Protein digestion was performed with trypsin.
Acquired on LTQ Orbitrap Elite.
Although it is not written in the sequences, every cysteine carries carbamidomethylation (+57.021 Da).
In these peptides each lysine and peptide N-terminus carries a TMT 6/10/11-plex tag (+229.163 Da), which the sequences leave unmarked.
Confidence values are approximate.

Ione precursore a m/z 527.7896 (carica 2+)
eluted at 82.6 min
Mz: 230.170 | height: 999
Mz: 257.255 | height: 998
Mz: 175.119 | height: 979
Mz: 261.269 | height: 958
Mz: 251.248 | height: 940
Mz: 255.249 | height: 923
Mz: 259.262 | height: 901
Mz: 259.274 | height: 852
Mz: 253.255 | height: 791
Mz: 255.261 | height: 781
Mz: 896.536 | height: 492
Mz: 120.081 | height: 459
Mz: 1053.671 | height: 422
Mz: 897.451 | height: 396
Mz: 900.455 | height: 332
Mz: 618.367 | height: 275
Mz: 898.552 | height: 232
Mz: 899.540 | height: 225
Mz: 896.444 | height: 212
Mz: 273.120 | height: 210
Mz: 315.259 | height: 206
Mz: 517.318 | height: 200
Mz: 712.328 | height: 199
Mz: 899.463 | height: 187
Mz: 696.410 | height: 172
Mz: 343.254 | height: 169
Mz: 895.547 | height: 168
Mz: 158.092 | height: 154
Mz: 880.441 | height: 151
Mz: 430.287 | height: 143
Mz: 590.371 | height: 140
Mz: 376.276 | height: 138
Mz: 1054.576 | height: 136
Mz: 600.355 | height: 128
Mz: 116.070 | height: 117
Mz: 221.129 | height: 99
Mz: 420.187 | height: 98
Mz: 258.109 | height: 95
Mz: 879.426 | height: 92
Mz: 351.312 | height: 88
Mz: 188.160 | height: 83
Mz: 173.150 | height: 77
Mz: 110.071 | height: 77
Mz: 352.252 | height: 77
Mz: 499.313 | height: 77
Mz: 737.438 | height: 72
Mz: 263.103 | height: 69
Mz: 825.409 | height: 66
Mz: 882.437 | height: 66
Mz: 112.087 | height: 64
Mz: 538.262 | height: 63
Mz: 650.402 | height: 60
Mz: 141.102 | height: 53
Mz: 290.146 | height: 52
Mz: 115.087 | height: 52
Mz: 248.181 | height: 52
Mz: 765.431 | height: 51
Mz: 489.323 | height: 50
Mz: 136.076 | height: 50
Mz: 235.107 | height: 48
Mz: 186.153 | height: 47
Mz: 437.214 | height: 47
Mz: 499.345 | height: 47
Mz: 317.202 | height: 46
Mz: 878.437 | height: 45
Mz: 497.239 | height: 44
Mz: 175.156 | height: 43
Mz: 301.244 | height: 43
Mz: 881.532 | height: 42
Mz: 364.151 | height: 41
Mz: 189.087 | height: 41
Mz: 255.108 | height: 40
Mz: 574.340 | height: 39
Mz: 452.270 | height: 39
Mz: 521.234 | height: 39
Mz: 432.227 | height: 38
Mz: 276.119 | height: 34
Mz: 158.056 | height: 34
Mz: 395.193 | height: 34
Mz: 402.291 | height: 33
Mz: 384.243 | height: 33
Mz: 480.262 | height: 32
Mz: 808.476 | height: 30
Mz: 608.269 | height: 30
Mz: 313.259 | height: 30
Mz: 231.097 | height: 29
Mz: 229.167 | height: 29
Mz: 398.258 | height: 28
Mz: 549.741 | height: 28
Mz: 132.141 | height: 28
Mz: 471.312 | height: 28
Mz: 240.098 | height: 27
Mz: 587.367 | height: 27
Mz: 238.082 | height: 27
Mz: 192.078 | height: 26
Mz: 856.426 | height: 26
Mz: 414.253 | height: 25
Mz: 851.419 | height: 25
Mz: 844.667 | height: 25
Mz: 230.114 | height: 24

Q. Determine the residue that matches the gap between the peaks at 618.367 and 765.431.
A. That is a gap of 147.064, so it matches phenylalanine (F) (residue mass 147.068).

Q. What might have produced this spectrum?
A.
* LSSTFN[Deamidated]R, probability 0.99

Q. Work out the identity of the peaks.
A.
y1 175.119
y2 290.146
y3 437.214
y4 538.262
y6 712.328
b1 343.254
b2 430.287
b3 517.318
b4 618.367
b5 765.431
y1-NH3 158.092
y2-NH3 273.120
y3-NH3 420.187
y4-NH3 521.234
y5-NH3 608.269
b3-H2O 499.313
b4-H2O 600.355
a1 315.259
a2 402.291
a3 489.323
a4 590.371
a5 737.438
prec 1054.576
internal-SST-H2O 258.109
internal-SST 276.119
internal-TFN[Deamidated] 364.151
imm(R-NH3) 112.087
imm(F) 120.081
tag ion 230.170

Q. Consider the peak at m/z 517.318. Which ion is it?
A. The peak at m/z 517.318 is assigned to b3, which represents the first 3 residues (LSS), charge 1+.

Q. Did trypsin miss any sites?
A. No missed cleavages.

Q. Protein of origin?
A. Vitellinogen open beta-sheet domain-containing protein (MGAL_10B011716, A0A8B6HL13), residues 1255 to 1261; number of other genes with the same peptide: 1.

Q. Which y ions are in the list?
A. y1, y2, y3, y4 and y6.